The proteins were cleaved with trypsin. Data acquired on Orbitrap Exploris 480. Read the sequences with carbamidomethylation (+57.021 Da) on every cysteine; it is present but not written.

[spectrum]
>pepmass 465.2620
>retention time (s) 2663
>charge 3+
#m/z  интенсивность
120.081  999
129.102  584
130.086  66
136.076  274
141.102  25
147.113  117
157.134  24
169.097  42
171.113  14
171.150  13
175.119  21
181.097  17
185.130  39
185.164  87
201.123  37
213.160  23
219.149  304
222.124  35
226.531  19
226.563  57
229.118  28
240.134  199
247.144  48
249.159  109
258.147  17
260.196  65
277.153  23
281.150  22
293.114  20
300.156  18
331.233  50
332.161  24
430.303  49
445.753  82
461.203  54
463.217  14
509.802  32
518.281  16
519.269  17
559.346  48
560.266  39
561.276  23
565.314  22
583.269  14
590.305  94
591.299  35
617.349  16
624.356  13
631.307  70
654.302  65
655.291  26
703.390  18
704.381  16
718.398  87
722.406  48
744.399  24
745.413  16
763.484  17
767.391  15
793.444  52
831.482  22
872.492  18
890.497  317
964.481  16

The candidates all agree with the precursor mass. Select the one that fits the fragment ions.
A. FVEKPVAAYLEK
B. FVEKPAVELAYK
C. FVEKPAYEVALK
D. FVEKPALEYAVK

The answer is C. b and y ions with a match: 6 for A, 7 for B, 12 for C and 7 for D.

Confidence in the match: 99%
Peaks accounted for: F immonium = 120.081, y1-H2O = 129.102, y8 = 890.497, a2 = 219.149, Y immonium = 136.076, int(EK-H2O) = 240.134, y1 = 147.113, y8++ = 445.753, int(PAYEVA) = 631.307, y1-NH3 = 130.086, y2 = 260.196, int(PAYE) = 461.203, y7 = 793.444, y3 = 331.233, y4 = 430.303, b2 = 247.144, y5 = 559.346, y6 = 722.406, int(PA) = 169.097, int(AL) = 185.130, int(VE-CO) = 201.123, y9++ = 509.802, int(VE) = 229.118, int(PA-CO) = 141.102, int(PAY) = 332.161, int(AL-CO) = 157.134, y10-H2O++ = 565.314, int(YE) = 293.114, int(EVA) = 300.156, y8-H2O = 872.492, int(EK) = 258.147, b8 = 964.481, int(AYEV) = 463.217, int(VA) = 171.113
Probable second peptide in the scan: VLTVEEIK (2+), giving b2 = 213.160, y4 = 518.281, y5 = 617.349, y6 = 718.398, y7 = 831.482